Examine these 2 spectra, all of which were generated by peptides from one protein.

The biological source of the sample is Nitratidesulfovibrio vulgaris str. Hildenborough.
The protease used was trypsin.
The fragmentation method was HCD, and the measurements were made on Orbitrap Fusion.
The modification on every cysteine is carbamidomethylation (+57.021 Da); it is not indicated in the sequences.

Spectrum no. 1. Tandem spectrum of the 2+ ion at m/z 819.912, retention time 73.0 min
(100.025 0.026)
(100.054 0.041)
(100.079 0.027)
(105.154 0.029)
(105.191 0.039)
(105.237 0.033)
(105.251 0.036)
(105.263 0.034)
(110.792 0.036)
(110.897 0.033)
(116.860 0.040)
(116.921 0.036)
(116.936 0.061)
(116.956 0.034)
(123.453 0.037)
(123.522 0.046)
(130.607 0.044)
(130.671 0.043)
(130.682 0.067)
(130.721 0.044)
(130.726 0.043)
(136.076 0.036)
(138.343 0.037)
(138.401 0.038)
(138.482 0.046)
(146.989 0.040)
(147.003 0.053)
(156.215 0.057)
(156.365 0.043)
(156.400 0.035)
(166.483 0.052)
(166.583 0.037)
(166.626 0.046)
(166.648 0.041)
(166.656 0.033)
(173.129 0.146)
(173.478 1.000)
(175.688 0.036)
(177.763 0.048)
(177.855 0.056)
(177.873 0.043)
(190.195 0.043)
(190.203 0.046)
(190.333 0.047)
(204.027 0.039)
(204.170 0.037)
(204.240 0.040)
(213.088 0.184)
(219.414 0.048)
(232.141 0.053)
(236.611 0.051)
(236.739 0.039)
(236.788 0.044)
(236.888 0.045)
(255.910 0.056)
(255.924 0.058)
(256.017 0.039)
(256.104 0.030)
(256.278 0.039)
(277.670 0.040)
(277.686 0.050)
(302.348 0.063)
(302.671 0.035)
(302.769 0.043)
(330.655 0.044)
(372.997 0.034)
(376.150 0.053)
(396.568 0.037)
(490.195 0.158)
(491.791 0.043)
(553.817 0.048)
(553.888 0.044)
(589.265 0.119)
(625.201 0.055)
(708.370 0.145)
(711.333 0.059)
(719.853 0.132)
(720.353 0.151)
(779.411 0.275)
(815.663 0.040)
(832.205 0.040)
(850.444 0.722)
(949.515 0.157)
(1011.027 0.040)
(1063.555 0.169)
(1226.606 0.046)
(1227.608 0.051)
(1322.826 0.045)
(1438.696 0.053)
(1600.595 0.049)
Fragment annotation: 232.141 y2 +GR, 708.370 y6, 779.411 y7 +A, 850.444 y8 +A, 949.515 y9 +V, 1063.555 y10 +N, 1438.696 y13 +PDY, 719.853 y13²⁺, 711.333 y13-NH3²⁺, 173.129 a2, 376.150 int. PDY, 490.195 int. PDYN, 589.265 int. PDYNV, 136.076 imm Y, 720.353 y13²⁺ isotope
Sequences that fit: {"SLPDYNVAAFTEVGR": "secure"}

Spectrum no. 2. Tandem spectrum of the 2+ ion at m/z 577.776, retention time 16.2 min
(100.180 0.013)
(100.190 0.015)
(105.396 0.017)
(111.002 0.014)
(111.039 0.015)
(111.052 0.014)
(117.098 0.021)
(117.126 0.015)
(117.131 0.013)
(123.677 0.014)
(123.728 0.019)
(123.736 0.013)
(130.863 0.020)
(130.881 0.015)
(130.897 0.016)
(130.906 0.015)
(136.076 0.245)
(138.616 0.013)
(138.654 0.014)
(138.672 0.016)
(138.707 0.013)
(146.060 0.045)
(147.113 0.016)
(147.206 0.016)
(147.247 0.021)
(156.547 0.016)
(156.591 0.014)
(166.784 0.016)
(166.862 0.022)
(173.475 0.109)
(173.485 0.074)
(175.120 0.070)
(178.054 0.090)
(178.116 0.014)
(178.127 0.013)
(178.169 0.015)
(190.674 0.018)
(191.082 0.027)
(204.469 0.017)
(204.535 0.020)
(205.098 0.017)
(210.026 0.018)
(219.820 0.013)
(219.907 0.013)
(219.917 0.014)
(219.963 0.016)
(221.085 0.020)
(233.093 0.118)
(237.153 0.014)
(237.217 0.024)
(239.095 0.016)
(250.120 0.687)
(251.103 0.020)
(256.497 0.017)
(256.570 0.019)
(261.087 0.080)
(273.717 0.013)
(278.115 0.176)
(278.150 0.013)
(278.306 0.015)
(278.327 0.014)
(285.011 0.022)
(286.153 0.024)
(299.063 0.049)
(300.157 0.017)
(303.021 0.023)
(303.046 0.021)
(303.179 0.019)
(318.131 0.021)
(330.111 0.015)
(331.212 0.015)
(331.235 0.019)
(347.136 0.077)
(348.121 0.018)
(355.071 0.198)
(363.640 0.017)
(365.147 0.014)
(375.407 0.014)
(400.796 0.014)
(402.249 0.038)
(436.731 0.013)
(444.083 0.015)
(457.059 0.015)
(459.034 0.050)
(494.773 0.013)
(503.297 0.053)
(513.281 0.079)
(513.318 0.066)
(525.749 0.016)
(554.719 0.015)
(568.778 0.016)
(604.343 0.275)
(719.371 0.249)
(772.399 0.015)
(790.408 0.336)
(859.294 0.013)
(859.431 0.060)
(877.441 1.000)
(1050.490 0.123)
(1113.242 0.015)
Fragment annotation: 175.120 y1 +R, 303.179 y2 +Q, 402.249 y3 +V, 503.297 y4 +T, 604.343 y5 +T, 719.371 y6 +D, 790.408 y7 +A, 877.441 y8 +S, 278.115 b2 +NY, 365.147 b3 +S, 286.153 y2-NH3, 772.399 y7-H2O, 859.431 y8-H2O, 261.087 b2-NH3, 347.136 b3-H2O, 348.121 b3-NH3, 250.120 a2, 568.778 prec-H2O²⁺, 233.093 int. YS-H2O, 251.103 int. YS, 318.131 int. DTT, 136.076 imm Y
Sequences that fit: {"NYSADTTVQR": "secure"}

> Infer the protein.
Organic solvent tolerance protein, putative (DVU_0954, Q72DH5).

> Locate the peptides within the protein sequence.
NYSADTTVQR (389-398), SLPDYNVAAFTEVGR (487-501).

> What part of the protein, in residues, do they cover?
25 of 764 residues (3%).